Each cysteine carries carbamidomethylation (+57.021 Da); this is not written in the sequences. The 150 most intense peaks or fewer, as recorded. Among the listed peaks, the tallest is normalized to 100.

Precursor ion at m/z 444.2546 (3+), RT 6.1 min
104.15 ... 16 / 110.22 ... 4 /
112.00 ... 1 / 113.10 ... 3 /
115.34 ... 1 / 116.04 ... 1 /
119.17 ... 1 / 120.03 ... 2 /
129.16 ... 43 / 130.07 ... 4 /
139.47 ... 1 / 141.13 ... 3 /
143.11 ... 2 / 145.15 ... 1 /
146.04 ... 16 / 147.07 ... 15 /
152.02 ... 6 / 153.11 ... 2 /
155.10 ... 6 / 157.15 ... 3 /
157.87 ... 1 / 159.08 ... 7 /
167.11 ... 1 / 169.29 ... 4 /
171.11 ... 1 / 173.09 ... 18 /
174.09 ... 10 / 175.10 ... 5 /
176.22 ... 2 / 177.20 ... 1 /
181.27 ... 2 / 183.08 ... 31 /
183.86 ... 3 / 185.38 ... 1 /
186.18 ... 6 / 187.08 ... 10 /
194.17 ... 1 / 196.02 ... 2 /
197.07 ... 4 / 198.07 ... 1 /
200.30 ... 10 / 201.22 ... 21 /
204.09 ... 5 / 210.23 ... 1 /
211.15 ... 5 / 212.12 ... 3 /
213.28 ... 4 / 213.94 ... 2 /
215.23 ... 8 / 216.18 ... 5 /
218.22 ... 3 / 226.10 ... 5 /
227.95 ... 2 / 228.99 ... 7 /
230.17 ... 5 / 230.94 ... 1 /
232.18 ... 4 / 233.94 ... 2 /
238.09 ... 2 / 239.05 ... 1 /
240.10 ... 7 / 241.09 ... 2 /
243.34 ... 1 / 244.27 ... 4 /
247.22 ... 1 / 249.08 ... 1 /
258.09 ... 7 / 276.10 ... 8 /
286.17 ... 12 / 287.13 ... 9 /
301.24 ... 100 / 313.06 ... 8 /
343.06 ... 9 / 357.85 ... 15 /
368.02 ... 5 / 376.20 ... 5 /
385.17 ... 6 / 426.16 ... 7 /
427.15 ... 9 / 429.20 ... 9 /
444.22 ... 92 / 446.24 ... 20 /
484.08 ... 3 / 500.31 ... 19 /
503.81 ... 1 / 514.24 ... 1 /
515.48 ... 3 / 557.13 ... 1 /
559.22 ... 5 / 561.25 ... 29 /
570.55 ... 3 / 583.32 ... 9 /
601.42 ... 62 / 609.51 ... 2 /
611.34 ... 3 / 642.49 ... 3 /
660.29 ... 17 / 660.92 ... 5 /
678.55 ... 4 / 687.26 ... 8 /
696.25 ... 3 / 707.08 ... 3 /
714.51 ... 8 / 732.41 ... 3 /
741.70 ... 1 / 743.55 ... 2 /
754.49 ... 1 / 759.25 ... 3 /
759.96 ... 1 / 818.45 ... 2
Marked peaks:
301.24 y3+
601.42 y11++
129.16 y1-H2O+
500.31 y5+ or b4+
286.17 y6++
187.08 b3++
429.20 y4+
343.06 y7++
215.23 y4++
258.09 b2+
244.27 y2+
ID: EKNKFIAAQGPK
Estimated probability: 85%
Formula: C60H99N17O17
Theoretical neutral mass: 1329.7405 Da
Precursor error: +1.1 ppm
Matched intensity: 32%
Measured neutral mass: 1329.742 Da
Order taken from the database: K4-F5, P11-K12

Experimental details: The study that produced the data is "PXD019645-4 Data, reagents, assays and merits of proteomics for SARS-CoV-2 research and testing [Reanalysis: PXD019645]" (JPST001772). Cell lysates digested, fractionated, analysed by LC-MS/MS on an Orbitrap Fusion Lumos. Proteolysis: trypsin. Run on Orbitrap Fusion Lumos. Fragments were measured at unit resolution, so match them within 0.5 m/z.